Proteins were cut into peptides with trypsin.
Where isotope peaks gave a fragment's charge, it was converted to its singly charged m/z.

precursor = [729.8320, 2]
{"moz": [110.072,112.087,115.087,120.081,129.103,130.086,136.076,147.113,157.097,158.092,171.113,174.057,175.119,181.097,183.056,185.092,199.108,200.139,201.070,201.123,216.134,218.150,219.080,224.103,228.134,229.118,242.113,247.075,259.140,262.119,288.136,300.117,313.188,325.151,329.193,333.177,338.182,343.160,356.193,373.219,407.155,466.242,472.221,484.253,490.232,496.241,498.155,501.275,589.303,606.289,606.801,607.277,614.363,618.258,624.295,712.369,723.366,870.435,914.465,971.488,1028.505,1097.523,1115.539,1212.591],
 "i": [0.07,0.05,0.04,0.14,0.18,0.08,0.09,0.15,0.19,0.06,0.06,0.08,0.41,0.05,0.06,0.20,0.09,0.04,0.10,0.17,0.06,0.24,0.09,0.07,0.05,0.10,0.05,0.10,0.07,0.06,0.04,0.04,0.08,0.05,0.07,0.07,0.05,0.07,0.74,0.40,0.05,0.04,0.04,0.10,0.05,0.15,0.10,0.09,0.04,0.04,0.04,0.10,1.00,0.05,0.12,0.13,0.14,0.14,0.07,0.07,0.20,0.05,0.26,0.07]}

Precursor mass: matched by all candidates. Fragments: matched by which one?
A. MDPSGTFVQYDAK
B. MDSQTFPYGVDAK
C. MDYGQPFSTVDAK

A = MDPSGTFVQYDAK.

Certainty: 0.99
Labelled peaks: 1115.539 (y10) | 218.150 (y2) | 1028.505 (y9) | 129.103 (y1-H2O) | 201.123 (y2-NH3) | 147.113 (y1) | 496.241 (y4) | 870.435 (y7) | 120.081 (imm F) | 723.366 (y6) | 624.295 (y5) | 247.075 (b2) | 607.277 (y5-NH3) | 136.076 (imm Y) | 219.080 (a2) | 130.086 (y1-NH3) | 343.160 (int. PSGT) | 333.177 (y3) | 224.103 (int. PSG-H2O) | 971.488 (y8) | 1212.591 (y11) | 242.113 (int. PSG) | 1097.523 (y10-H2O) | 407.155 (int. QYD) | 490.232 (int. PSGTF) | 606.801 (y11 2+) | 606.289 (y5-H2O) | 300.117 (int. DPS) | 200.139 (y2-H2O)